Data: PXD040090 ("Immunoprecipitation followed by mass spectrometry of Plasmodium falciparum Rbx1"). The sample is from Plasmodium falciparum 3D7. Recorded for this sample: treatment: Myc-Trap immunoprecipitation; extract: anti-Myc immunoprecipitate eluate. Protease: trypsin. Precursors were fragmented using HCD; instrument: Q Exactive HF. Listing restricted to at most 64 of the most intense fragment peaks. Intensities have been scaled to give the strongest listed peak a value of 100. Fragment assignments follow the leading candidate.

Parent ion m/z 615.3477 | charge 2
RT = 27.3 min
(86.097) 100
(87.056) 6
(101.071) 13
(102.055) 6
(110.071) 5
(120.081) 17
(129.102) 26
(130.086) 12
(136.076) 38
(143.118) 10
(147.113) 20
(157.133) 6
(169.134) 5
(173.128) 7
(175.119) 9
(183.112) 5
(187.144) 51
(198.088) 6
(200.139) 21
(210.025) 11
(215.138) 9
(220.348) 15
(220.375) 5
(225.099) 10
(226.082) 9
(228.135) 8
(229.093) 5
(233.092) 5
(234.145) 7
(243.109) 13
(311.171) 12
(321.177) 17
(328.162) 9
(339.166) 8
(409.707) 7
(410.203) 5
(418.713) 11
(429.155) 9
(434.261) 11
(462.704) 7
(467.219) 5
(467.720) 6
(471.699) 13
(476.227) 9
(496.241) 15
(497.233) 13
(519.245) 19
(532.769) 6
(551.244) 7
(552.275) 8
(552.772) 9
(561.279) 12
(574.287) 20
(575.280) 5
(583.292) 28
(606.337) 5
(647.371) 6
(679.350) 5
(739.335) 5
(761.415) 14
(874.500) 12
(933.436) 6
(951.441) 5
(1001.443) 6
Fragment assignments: y1 +K = 147.113, y2 +S = 234.145, y3 +S = 321.177, y4 +L = 434.261, y6 +NV = 647.371, y7 +N = 761.415, y8 +I = 874.500, b2 +QN = 243.109, y1-18 = 129.102, y1-17 = 130.086, b2-18 = 225.099, b2-17 = 226.082, b3-17 = 339.166, b6-18 = 679.350, a1 = 101.071, precursor-18^2 = 606.337, NNV internal = 328.162, imm L/I = 86.097, imm N = 87.056
Rank 1: QNIINNVLSSK [99%]
Calculated monoisotopic mass: 1228.6776 Da; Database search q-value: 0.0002; Protein match: Nuclear migration protein nudC (PF3D7_0813200, Q8IAW7); Position in protein: 297-307; Species: Plasmodium falciparum; Neutral mass: 1228.681 Da; Order not fixed by the main ion series: Q1-N2, N6-V7